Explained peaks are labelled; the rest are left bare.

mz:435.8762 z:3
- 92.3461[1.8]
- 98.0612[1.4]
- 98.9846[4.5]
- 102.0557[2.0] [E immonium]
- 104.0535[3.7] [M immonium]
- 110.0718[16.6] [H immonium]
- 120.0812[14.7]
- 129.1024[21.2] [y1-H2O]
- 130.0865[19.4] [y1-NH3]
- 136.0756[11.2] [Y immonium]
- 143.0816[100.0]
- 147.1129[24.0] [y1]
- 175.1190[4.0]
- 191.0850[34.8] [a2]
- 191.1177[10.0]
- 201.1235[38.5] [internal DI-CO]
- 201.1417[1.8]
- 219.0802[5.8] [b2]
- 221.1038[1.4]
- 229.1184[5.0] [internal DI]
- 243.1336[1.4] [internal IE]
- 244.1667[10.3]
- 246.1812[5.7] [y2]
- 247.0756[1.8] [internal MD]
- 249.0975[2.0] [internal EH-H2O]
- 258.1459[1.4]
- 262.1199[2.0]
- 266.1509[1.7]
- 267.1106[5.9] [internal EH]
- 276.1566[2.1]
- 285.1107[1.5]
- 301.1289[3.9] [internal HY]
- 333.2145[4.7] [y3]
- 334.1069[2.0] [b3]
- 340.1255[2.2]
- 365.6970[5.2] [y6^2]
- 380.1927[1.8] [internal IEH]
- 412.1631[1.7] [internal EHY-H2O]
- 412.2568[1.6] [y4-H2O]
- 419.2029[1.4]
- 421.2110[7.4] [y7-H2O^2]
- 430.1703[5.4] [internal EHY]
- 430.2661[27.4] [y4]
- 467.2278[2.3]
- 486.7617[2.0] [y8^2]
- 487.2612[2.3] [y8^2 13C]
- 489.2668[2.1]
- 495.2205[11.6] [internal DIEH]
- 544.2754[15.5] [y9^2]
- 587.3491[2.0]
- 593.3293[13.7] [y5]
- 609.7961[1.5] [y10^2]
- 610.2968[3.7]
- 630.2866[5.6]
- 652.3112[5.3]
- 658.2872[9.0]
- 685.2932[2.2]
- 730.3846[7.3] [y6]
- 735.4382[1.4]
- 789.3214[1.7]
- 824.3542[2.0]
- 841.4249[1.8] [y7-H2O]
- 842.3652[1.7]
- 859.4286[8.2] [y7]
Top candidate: SMDIEHYPSVK (confidence 99%)
Mods: none
Share of listed intensity explained: 62%
Cleavages seen: 10 of 10
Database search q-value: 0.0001
Measured neutral mass: 1304.607 Da

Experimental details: Proteolysis was carried out with trypsin.